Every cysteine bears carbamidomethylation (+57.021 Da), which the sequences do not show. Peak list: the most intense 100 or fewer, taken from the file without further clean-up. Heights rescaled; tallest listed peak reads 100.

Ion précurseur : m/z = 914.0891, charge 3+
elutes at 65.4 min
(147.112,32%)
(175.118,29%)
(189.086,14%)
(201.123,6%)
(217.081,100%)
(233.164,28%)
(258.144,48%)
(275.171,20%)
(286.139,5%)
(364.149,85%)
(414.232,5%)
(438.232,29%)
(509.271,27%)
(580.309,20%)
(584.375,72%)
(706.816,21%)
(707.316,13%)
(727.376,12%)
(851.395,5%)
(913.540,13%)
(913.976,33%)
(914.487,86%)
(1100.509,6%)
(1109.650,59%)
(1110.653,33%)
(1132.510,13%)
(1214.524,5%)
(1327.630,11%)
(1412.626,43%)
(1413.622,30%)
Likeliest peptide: SEFLFMDAKELPTEDEQ[Deamidated]FAAYQK picked at isotope +2 (prob. 0.55); or SEFLFMDAKELPTEDEQFAAYQK picked at isotope +3 (prob. 0.35)
Deamidation and a 13C precursor both add about 1 Da.
Interpreted peaks (first sequence): b2 217.08; b3 364.15; y2-17 258.14; y1 147.11; y3 438.23; y4 509.27; y2 275.17; y5 580.31; a2 189.09; y6 727.38

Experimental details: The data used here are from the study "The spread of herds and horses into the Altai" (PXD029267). The sample: organism: Homo sapiens; material: dental calculus (ancient). Peptides were produced with trypsin as the protease. Which instrument? Q Exactive HF.